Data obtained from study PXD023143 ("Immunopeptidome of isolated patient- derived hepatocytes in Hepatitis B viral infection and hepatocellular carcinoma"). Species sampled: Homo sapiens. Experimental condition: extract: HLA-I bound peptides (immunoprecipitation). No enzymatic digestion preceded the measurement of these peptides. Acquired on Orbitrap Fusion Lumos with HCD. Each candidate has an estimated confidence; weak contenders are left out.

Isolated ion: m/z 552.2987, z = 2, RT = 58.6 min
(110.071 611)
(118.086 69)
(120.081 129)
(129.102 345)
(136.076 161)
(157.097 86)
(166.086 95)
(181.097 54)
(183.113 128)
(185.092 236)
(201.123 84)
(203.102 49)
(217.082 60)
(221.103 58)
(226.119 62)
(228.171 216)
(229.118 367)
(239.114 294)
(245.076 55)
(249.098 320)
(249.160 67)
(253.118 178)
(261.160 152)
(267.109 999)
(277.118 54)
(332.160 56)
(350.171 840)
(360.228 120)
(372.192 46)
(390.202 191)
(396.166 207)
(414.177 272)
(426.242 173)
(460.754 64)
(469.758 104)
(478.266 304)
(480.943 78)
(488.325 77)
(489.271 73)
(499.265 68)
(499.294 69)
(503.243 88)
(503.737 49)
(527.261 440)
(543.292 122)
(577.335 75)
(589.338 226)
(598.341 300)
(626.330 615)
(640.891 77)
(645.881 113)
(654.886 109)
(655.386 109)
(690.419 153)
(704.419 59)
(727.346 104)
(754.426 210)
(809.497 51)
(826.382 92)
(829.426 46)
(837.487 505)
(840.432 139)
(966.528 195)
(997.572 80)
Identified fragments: 166.086 [y1 +F], 253.118 [y2 +S], 350.171 [y3 +P], 478.266 [y4 +K], 577.335 [y5 +V], 690.419 [y6 +L], 837.487 [y7 +F], 966.528 [y8 +E], 267.109 [b2 +HE], 414.177 [b3 +F], 527.261 [b4 +L], 626.330 [b5 +V], 754.426 [b6 +K], 426.242 [b7++ +P], 469.758 [b8++ +S], 332.160 [y3-H2O], 249.098 [b2-H2O], 396.166 [b3-H2O], 460.754 [b8-H2O++], 239.114 [a2], 499.265 [a4], 543.292 [precursor-H2O++], 157.097 [internal PS-CO], 185.092 [internal PS], 228.171 [internal VK], 261.160 [internal FL], 277.118 [internal EF], 360.228 [internal FLV], 372.192 [internal EFL-H2O], 390.202 [internal EFL], 488.325 [internal FLVK], 489.271 [internal EFLV], 110.071 [imm H], 120.081 [imm F]
Likeliest peptide: HEFLVKPSF
Match confidence: 99%
Modifications: none
Precursor error: +1.6 ppm
Bond coverage: 8 of 8
Source protein: DNA mismatch repair protein Msh2 (MSH2, P43246)
Protein's organism: Homo sapiens